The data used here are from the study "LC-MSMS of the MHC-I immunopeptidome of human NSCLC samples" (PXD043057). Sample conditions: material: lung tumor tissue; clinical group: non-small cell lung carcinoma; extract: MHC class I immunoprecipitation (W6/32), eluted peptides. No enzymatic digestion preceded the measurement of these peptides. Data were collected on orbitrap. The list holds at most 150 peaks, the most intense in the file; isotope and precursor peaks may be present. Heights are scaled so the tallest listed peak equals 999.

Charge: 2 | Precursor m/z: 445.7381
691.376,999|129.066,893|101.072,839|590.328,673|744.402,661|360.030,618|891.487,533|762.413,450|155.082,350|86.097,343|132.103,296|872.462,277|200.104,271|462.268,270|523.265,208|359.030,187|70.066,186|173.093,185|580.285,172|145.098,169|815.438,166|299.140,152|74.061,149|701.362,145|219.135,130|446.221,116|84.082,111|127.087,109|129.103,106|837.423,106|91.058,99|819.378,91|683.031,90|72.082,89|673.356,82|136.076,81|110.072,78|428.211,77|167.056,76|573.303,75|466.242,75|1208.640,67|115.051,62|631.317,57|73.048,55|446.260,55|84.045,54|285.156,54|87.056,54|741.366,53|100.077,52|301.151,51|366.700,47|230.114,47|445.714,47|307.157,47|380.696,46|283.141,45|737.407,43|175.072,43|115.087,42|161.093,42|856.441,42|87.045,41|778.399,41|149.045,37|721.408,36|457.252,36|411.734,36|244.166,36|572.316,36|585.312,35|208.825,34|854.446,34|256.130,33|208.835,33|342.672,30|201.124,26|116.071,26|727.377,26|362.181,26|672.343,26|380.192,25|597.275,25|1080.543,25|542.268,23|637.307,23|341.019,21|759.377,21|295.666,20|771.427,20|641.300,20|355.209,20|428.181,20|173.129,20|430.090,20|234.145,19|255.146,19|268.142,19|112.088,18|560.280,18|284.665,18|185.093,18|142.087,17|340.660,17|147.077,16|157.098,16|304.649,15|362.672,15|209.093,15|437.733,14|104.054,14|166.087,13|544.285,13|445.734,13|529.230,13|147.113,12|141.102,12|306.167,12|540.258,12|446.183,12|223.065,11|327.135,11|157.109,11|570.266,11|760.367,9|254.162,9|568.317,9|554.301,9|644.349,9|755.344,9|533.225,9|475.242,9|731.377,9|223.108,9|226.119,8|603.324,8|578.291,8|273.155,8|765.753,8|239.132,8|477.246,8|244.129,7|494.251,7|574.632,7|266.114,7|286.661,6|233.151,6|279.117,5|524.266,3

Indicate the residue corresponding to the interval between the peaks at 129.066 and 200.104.
With a residue mass of 71.037, alanine (A) matches the gap of 71.038.

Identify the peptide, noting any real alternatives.
GAATQRSSL
Chance of being right: 99%

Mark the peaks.
74.06,immonium T
84.05,immonium Q-NH3
86.10,immonium L/I
101.07,a2
112.09,immonium R-NH3
129.07,b2
132.10,y1
145.10,internal AT-CO
147.08,internal SS-CO
155.08,internal AT-H2O
173.09,internal AT
175.07,internal SS
200.10,b3
201.12,y2-H2O
219.14,y2
226.12,internal AAT-H2O
230.11,internal TQ
244.13,internal AAT
273.16,a4
283.14,b4-H2O
286.66,y5-H2O^2
295.67,y5^2
301.15,b4
306.17,y3
380.19,b8^2
457.25,internal ATQR
462.27,y4
572.32,y5-H2O
573.30,y5-NH3
585.31,b6
590.33,y5
644.35,a7
672.34,b7
691.38,y6
731.38,a8
741.37,b8-H2O
744.40,y7-H2O
759.38,b8
762.41,y7
815.44,y8-H2O

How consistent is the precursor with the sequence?
theoretical_mz=445.7381; error=-0.1 ppm.

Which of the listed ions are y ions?
y1, y2, y3, y4, y5, y6 and y7.

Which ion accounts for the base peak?
Peak m/z 691.376 -> y6: the last 6 residues (TQRSSL), charge 1+.

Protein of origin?
Rho GTPase-activating protein 27 (ARHGAP27, Q6ZUM4), residues 127 to 135.